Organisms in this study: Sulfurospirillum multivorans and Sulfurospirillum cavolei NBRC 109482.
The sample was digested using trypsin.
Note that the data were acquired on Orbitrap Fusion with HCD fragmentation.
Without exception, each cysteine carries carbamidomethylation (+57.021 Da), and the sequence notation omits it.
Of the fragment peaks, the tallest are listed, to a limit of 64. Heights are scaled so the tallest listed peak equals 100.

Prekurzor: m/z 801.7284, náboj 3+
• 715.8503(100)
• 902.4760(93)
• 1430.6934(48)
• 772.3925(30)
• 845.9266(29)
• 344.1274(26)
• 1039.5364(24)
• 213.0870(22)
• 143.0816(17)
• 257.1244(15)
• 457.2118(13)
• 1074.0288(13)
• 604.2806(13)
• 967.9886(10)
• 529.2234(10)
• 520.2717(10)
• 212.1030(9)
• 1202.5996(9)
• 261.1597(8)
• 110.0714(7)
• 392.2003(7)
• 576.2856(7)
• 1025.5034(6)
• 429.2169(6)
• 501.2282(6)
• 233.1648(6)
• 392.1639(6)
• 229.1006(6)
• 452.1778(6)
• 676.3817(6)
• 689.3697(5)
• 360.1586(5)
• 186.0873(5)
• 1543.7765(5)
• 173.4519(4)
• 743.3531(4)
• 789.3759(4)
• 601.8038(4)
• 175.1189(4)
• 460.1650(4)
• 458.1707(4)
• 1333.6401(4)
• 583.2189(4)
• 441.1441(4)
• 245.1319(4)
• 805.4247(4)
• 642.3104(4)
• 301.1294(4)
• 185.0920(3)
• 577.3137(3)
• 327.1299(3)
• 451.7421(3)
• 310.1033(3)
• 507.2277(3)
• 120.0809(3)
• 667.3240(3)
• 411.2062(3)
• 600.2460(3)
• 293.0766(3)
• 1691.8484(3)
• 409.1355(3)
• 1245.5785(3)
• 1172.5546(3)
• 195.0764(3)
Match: AANPDMLFLPMYHPEVSMIAR
Reliability: 99%
Mods: none | Chemical formula: C108H167N27O29S3 | Monoisotopic mass: 2402.1585 Da | Backbone bonds with an ion: 16 of 20 | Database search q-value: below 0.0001 | Species: Sulfurospirillum multivorans
Assignments: H immonium 110.0714, F immonium 120.0809, b2 143.0816, y1 175.1189, int. PD-CO 185.0920, int. AN 186.0873, int. NP 212.1030, int. PD 213.0870, int. PM 229.1006, int. LF-CO 233.1648, int. ML 245.1319, b3 257.1244, int. LF 261.1597, int. YH 301.1294, int. NPD 327.1299, int. PDM 344.1274, int. DML 360.1586, int. PMY 392.1639, int. MLF 392.2003, y8++ 451.7421, b5-NH3 452.1778, int. PDML 457.2118, int. NPDM 458.1707, int. DMLF 507.2277, y9++ 520.2717, int. PMYH 529.2234, y5 577.3137, b6-NH3 583.2189, b6 600.2460, y10++ 601.8038, int. PDMLF 604.2806, y11++ 667.3240, y6 676.3817, y12++ 715.8503, y13++ 772.3925, y7 805.4247, y14++ 845.9266, y8 902.4760, y16++ 967.9886, y17++ 1025.5034, y9 1039.5364, y18++ 1074.0288, y10 1202.5996, y11 1333.6401, y12 1430.6934, y13 1543.7765